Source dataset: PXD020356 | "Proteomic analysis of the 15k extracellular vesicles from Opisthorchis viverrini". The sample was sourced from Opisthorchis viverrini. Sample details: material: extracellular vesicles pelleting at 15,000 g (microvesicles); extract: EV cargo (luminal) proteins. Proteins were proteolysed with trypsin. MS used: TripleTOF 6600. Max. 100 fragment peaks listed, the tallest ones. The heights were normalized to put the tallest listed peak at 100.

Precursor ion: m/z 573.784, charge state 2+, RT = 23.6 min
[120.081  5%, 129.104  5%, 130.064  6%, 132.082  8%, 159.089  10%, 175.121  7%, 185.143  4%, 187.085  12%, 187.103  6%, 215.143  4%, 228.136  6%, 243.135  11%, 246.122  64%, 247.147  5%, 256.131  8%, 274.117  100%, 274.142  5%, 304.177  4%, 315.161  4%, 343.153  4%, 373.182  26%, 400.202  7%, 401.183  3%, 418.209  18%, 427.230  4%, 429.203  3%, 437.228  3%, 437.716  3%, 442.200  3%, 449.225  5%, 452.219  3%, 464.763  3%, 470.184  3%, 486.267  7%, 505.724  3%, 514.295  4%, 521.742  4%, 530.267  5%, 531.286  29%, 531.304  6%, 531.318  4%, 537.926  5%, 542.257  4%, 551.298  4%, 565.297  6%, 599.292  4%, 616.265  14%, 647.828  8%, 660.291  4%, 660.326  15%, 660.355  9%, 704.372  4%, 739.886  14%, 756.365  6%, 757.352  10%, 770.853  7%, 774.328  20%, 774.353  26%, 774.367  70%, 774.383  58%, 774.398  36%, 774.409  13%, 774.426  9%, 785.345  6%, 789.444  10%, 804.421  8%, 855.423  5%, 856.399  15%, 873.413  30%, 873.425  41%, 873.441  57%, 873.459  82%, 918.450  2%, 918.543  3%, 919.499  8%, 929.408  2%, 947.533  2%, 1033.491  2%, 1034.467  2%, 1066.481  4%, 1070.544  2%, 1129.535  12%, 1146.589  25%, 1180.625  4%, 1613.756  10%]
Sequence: SWVNELNER, firm, 99%
Modified residues: none
Bond coverage: 7 of 8
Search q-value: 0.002
Observed mass: 1145.553 Da
Order taken from the database: N7-E8
Marked peaks: imm(W) 159.089; y1 175.121; int. EL 243.135; a2 246.122; b2 274.117; b3 373.182; y3-18 400.202; y3-17 401.183; y3 418.209; y7^2 437.228; y8-17^2 521.742; y8^2 530.267; y4 531.286; b5 616.265; y5 660.326; y6-18 756.365; y6-17 757.352; y6 774.367; y7-18 855.423; y7-17 856.399; y7 873.441